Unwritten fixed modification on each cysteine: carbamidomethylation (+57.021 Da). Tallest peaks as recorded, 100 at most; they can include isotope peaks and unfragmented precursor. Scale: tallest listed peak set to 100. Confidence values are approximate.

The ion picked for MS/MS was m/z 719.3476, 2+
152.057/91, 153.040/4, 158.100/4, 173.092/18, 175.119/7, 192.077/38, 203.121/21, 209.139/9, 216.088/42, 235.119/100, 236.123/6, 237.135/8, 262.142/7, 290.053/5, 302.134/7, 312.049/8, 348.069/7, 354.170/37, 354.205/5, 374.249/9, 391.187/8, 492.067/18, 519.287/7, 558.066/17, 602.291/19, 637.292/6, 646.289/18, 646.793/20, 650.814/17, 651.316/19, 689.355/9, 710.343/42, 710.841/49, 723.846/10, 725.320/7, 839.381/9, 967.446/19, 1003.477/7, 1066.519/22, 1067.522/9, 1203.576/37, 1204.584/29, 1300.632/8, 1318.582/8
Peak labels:
262.142  y2 +DK
519.287  y4 +TR
967.446  y8
1066.519  y9 +V
1203.576  y10 +H
602.291  y10++
1300.632  y11 +P
650.814  y11++
235.119  b2 +HP
646.289  b11++
354.170  b3-H2O
637.292  b11-H2O++
710.343  precursor-H2O++
710.841  precursor-NH3++
209.139  int(HV-CO)
237.135  int(HV)
236.123  b2 M+1
646.793  b11++ M+1
651.316  y11++ M+1
1067.522  y9 M+1
1204.584  y10 M+1
Peptide matches:
- HPHVFGDETRDK (confident, 99%)
Monoisotopic mass: 1436.6797 Da; Precursor error: +0.7 ppm; Intensity explained: 58%; Cleavages seen: 7 of 11; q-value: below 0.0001; Protein match: Nucleoside triphosphate pyrophosphohydrolase (SPO2469, Q5LQL9); Location: 106-117; Measured neutral mass: 1436.681 Da

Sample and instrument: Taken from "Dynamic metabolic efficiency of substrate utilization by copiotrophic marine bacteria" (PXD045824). Organisms in this study: Alteromonas macleodii and Ruegeria pomeroyi DSS-3. Protein extracts, tryptic digest; trap and C18 Reprosil-Gold nanoLC column, 190 min formic acid/acetonitrile gradient; Orbitrap Fusion, orbitrap MS1 at 240000 resolution, data-dependent ion-trap MS/MS, label-free. The sample was digested using trypsin. The peptides were measured on Orbitrap Fusion.